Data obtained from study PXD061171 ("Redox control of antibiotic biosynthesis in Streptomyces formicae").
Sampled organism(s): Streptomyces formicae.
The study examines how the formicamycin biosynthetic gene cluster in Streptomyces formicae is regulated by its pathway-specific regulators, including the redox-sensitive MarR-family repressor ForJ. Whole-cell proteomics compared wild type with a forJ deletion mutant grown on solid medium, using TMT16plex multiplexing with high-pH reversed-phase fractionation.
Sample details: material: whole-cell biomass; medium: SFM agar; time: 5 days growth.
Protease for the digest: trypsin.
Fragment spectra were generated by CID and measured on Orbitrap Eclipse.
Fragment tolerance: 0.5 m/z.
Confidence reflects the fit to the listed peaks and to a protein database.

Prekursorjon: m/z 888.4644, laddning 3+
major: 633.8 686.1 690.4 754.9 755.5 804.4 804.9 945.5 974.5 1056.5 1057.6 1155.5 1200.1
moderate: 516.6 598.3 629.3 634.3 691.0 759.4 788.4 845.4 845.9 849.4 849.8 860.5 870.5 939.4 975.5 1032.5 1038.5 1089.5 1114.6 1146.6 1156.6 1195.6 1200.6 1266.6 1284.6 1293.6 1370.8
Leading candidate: [+304.2071]-LADLAGEPWIFGGSGPWSEITR
Reliability: 90%
Mods: a TMTpro tag on the N-terminus
Monoisotopic mass: 2662.3716 Da
Share of listed intensity explained: 24%
Bond coverage: 7 of 21
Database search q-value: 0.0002
Precursor neutral mass: 2662.371 Da
Fragment annotation: 629.3 -> b9++, 686.1 -> b10++, 759.4 -> b11++, 845.9 -> y15++, 870.5 -> y7-H2O+, 945.5 -> y8+, 974.5 -> b7+, 975.5 -> b7+ M+1, 1032.5 -> y9+, 1089.5 -> y10+, 1114.6 -> y21-H2O++, 1146.6 -> y11+, 1293.6 -> y12+, 1370.8 -> b10+